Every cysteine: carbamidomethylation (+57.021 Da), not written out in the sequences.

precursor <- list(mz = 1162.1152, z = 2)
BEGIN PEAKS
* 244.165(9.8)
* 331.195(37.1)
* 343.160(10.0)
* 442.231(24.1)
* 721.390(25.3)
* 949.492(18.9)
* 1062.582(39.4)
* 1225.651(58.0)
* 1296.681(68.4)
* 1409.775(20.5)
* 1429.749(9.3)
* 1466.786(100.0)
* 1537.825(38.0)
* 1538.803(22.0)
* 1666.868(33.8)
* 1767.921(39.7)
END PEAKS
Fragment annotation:
244.17,y2
331.20,y3
721.39,y7
949.49,y9
1062.58,y10
1225.65,y11
1296.68,y12
1409.78,y13
1466.79,y14
1537.83,y15
1666.87,y16
1767.92,y17
442.23,b4
343.16,internal-NDL
First choice: LVNDLTEAGLAYIEVGSFVSPK picked at isotope +1
Match confidence: 0.90
Chemical formula: C106H168N24O34
Precursor neutral mass: 2322.216 Da (M+1 peak)
Residues whose order the peaks leave open: L1-D4, E14-V15, G16-V19, P21-K22

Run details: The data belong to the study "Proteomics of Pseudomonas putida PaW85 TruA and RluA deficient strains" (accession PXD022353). The sample originates from Pseudomonas putida KT2440. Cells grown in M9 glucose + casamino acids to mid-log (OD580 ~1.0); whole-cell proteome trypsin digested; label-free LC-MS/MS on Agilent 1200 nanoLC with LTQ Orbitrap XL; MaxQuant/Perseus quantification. Sample details: strain: PaW85 (KT2440 isogenic); material: whole cells; genotype: truA deletion; medium: M9 glucose + casamino acids; time: mid-log phase. Protease: trypsin. The mass spectrometer was LTQ Orbitrap XL.